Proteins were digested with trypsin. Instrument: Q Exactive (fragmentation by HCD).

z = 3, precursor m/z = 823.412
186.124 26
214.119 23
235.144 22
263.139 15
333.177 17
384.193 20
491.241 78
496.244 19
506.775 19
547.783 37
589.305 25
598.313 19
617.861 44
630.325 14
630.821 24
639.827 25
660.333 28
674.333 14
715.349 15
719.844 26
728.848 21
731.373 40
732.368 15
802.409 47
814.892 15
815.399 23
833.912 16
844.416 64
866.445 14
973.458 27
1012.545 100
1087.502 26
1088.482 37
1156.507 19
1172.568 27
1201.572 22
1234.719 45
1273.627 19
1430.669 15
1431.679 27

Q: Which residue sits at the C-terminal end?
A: Lysine (K)

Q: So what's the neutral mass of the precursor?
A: 2467.214 Da, the result of (m/z minus 1.00728) times 3.

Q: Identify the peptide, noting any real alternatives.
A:
#1 TRVTGDHVDLTTC(+57.02)PLAAGAQQEK, 99%

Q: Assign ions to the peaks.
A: {"384.19": "b7 2+", "491.24": "b9 2+", "506.78": "y10 2+", "547.78": "b10 2+", "589.31": "b11-H2O 2+", "598.31": "b11 2+", "630.33": "b6", "639.83": "b12-H2O 2+", "660.33": "y6", "719.84": "b13-H2O 2+", "728.85": "b13 2+", "731.37": "y7", "802.41": "y8", "833.91": "b15 2+", "866.45": "b8", "1012.55": "y10", "1172.57": "y11", "1273.63": "y12"}